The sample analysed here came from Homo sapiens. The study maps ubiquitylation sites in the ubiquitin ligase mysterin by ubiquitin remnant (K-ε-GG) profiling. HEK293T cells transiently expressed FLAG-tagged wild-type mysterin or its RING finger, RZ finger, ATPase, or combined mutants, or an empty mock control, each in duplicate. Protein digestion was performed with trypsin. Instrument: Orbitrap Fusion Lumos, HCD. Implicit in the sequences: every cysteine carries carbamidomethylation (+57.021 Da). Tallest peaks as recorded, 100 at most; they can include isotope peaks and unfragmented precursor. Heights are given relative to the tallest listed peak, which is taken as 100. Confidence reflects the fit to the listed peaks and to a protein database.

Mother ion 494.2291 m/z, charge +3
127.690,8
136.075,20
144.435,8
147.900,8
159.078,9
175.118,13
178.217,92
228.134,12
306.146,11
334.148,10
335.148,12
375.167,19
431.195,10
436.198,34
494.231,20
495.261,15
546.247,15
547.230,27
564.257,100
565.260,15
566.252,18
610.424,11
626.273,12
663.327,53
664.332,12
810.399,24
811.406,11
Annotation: 564.26 y4; 663.33 y5; 436.20 y3; 547.23 y4-NH3; 810.40 y6; 494.23 precursor³⁺; 136.08 imm(Y); 565.26 y4 M+1; 546.25 y4-H2O; 175.12 y1; 664.33 y5 M+1; 228.13 internal VQ; 335.15 y2; 811.41 y6 M+1; 306.15 internal AYA; 159.08 internal SA
Best match: MSAYAFFVQTCR (prob. 0.99)
Modifications: only the fixed ones | Molecular formula: C66H97N17O18S2 | Calculated monoisotopic mass: 1479.6639 Da | Precursor error: +1.1 ppm | Intensity explained: 65% | Bond coverage: 6 of 11 | Organism: Homo sapiens | Order taken from the database: M1-F6